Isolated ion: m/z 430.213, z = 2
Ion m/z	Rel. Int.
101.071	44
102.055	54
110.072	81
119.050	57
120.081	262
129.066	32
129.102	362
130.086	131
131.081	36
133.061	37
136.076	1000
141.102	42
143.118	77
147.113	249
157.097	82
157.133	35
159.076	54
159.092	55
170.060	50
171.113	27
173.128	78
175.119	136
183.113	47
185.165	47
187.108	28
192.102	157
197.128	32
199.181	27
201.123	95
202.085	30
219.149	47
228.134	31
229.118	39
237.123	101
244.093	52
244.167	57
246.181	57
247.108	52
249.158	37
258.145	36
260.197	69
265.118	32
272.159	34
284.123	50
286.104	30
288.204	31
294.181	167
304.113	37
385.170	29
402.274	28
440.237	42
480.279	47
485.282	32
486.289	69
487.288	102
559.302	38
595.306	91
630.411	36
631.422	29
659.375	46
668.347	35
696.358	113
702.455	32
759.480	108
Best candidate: YTDSVFK (very strong, 98%)
PTMs: none
Elemental formula: C40H58N8O13
Cleavages seen: 5 of 6
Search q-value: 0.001
Protein match: Pentafunctional AROM polypeptide (ARO1, P08566)
Protein positions: 563-569
Neutral mass: 858.411 Da
Termini: one end was not made by the enzyme
Order not shown by the fragments: S4-V5
Peak assignments: Imm-F at 120.08, y1-H2O at 129.10, y1-NH3 at 130.09, Imm-Y at 136.08, y1 at 147.11, internal-SV at 187.11, a2 at 237.12, b2-H2O at 247.11, b2 at 265.12, internal-TDS-H2O at 286.10, y2 at 294.18, internal-TDS at 304.11, y4 at 480.28, y5 at 595.31, y6 at 696.36

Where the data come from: Sample: Saccharomyces cerevisiae. The sample: material: affinity-purified protein complexes from cell lysate; medium: YPD rich medium; time: grown to OD600 1.0; extract: anti-FLAG or IgG bead affinity purification, on-bead trypsin digest. Proteins were subjected to digestion with trypsin. Fragmentation: HCD; instrument: Q Exactive HF.